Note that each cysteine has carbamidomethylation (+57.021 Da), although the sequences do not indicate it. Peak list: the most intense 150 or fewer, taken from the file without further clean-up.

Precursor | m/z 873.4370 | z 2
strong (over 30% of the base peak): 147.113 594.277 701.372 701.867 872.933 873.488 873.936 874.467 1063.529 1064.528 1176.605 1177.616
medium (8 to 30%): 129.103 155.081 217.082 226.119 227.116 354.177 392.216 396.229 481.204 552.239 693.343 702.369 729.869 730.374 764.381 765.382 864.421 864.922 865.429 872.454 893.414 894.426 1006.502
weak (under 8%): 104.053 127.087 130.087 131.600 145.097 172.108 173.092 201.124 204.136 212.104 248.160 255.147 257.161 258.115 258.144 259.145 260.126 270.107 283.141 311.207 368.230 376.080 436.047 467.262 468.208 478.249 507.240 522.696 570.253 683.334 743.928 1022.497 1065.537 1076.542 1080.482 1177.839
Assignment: SEAGPGALGLEAVSDSGTK
Confidence in the match: 99%
Calculated monoisotopic mass: 1744.8479 Da; Matched intensity: 58%; Bonds covered: 14 of 18; Protein: Filamin-B (FLNB, O75369); Protein positions: 1159-1177; Organism: Homo sapiens; Precursor neutral mass: 1744.859 Da
What each peak is: 1063.529 y(11)+, 701.372 y(15)++, 1064.528 y(11)+ isotope, 1176.605 y(12)+, 594.277 y(6)+, 1177.616 y(12)+ isotope, 147.113 y(1)+, 864.421 prec-H2O++, 552.239 b(7)-H2O+, 693.343 y(7)+, 893.414 y(9)+, 392.216 y(4)+, 129.103 y(1)-H2O+, 764.381 y(8)+, 226.119 int. AGP, 765.382 y(8)+ isotope, 864.922 prec-H2O++ isotope, 217.082 b(2)+, 1006.502 y(10)+, 730.374 y(16)++ isotope, 155.081 int. GP, 894.426 y(9)+ isotope, 729.869 y(16)++, 481.204 b(6)-H2O+, 865.429 prec-H2O++ 2nd isotope, 130.087 y(1)-NH3+, 570.253 b(7)+, 270.107 b(3)-H2O+, 683.334 b(8)+, 258.144 int. AVS, 127.087 int. GP-CO, 283.141 int. AGPG, 1065.537 y(11)+ 2nd isotope, 212.104 int. GPG, 248.160 y(2)+, 260.126 a(3)+, 507.240 y(5)+

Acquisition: Sample organism: Homo sapiens. Sample details: method: Q Exactive, LC-MS/MS. Frag. method: HCD.